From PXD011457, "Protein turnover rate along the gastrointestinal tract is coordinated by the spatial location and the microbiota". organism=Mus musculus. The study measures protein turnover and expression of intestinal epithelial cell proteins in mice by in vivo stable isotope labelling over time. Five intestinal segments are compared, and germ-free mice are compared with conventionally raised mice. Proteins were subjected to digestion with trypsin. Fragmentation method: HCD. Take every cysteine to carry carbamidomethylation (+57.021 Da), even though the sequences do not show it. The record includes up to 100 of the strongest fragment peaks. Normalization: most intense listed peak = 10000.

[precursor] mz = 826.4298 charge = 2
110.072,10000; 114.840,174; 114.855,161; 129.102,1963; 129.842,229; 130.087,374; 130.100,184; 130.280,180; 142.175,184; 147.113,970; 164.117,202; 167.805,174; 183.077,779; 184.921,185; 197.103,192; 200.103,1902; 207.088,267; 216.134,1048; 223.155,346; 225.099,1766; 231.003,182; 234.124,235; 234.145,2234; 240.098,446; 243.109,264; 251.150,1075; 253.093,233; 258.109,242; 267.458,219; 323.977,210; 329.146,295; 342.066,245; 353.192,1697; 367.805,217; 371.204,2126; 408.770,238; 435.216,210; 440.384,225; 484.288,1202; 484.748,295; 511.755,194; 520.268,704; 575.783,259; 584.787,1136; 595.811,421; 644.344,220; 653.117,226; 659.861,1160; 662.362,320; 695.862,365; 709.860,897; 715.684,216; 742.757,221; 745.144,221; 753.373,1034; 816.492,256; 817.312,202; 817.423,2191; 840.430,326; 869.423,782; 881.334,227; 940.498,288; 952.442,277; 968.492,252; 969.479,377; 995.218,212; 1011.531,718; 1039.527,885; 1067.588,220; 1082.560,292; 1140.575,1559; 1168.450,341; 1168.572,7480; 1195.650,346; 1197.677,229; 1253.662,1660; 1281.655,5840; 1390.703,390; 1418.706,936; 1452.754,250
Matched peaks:
* 147.113 = y1 +K
* 234.145 = y2 +S
* 371.204 = y3 +H
* 484.288 = y4 +L
* 1067.588 = y9
* 1195.650 = y10 +Q
* 662.362 = y11++ +Q
* 1452.754 = y12 +E
* 200.103 = b2 +AQ
* 329.146 = b3 +E
* 869.423 = b7
* 435.216 = b7++
* 968.492 = b8 +V
* 484.748 = b8++
* 1039.527 = b9 +A
* 520.268 = b9++
* 1168.572 = b10 +E
* 584.787 = b10++
* 1281.655 = b11 +L
* 1418.706 = b12 +H
* 709.860 = b12++
* 753.373 = b13++ +S
* 129.102 = y1-H2O
* 130.087 = y1-NH3
* 216.134 = y2-H2O
* 353.192 = y3-H2O
* 183.077 = b2-NH3
* 511.755 = b9-NH3++
* 575.783 = b10-H2O++
* 940.498 = a8
* 1011.531 = a9
* 1140.575 = a10
* 1253.662 = a11
* 817.423 = precursor-H2O++
* 197.103 = internal HS-CO
* 207.088 = internal HS-H2O
* 223.155 = internal LH-CO
* 225.099 = internal HS
* 240.098 = internal QE-H2O
* 251.150 = internal LH
* 258.109 = internal QE
* 110.072 = imm H
Best candidate: AQEQQQRVAELHSK
Estimated probability: 99%
Mods: none | Theoretical neutral mass: 1650.8438 Da | Precursor error: +0.8 ppm | Share of listed intensity explained: 85% | Backbone bonds with an ion: 11 of 13 | Order taken from the database: A1-Q2, Q6-R7